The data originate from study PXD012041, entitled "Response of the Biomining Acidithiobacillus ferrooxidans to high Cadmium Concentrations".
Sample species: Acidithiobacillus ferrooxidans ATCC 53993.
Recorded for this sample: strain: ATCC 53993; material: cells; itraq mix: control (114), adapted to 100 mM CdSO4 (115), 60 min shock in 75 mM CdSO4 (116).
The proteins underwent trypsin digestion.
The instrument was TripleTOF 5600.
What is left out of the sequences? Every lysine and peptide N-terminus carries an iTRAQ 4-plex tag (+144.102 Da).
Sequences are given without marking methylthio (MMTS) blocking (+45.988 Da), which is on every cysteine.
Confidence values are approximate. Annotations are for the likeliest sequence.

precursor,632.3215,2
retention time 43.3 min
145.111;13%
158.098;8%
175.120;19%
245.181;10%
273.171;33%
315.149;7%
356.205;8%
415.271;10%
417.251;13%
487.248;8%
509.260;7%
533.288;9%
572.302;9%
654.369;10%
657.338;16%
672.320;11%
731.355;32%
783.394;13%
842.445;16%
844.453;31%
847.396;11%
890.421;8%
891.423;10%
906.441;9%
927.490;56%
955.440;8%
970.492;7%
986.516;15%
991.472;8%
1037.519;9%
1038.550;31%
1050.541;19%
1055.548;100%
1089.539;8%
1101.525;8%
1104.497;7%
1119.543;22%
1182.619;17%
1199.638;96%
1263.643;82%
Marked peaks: {"y1 +R": 175.120, "y3 +LE": 417.251, "y6 +GQE": 731.355, "y7 +I": 844.453, "y8 +M[Oxidation]": 991.472, "b1 +Q": 273.171, "b3 +M[Oxidation]I": 533.288, "b6 +GQE": 847.396, "b8 +LE": 1089.539, "y8-CH4SO": 927.490, "y8-H2O^2+": 487.248, "b2-CH4SO": 356.205, "b4-H2O": 572.302, "b5-CH4SO": 654.369, "precursor": 1263.643, "whole tag": 145.111}
Candidates, best first:
1) QM[Oxidation]IGQELER (prob. 0.99)
Modified residues: oxidation on M2
Calculated monoisotopic mass: 1262.6411 Da
Explained intensity: 43%
Bond coverage: 5 of 8
Protein's organism: Acidithiobacillus ferrooxidans
Measured neutral mass: 1262.628 Da
Order not fixed by the main ion series: G4-E6, L7-E8